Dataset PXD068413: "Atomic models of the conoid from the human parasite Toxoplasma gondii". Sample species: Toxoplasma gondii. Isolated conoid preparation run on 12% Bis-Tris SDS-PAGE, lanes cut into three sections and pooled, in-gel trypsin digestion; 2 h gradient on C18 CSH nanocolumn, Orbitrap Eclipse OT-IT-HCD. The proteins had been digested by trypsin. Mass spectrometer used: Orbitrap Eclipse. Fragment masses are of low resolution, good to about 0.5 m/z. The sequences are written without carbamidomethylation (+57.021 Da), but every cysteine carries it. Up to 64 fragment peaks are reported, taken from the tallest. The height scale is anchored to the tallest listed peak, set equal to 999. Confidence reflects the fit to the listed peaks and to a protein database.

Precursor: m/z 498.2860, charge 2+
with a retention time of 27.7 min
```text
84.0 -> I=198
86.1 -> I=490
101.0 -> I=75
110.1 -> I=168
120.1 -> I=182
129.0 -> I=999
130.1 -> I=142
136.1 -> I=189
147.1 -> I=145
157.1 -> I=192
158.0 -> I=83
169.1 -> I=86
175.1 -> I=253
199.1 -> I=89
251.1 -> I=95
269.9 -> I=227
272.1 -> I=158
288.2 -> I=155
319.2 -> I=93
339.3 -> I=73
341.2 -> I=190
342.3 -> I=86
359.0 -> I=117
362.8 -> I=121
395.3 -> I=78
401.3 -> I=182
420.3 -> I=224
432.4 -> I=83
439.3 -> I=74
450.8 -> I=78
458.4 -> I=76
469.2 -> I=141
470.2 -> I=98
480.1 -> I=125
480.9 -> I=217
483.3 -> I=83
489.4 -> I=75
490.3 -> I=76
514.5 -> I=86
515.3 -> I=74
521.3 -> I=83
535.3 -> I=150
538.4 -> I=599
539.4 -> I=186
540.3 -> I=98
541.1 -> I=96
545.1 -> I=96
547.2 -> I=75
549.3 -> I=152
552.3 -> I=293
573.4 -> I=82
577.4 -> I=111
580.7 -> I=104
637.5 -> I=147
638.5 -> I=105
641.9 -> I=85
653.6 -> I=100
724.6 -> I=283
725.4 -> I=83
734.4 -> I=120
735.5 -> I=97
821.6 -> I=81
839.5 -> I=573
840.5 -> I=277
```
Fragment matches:
y1 175.1
y2 288.2
y3 401.3
y4 538.4
y4^2 269.9
y5 637.5
y5^2 319.2
y6 724.6
y6^2 362.8
y7 839.5
y7^2 420.3
b2 157.1
b3 272.1
b5 458.4
y4-NH3 521.3
b4-H2O 341.2
b6-H2O 577.4
a2 129.0
b8 or y7-H2O 821.6
prec-H2O^2 489.4
L/I immonium 86.1
H immonium 110.1
y4+i 539.4
y6+i 725.4
y7+i 840.5
Putative peptide: GVDSVHILR
Est. probability: 99%
Next best: nothing close
Modifications: none
Molecular formula: C43H74N14O13
Calculated mass: 994.5560 Da
Precursor mass error: +1.5 ppm
Explained intensity: 58%
Protein match: Uncharacterized protein (TGME49_267090, S8GGK0)
Protein positions: 266-274
Protein's organism: Toxoplasma gondii
Precursor neutral mass: 994.557 Da
Order not shown by the fragments: G1-V2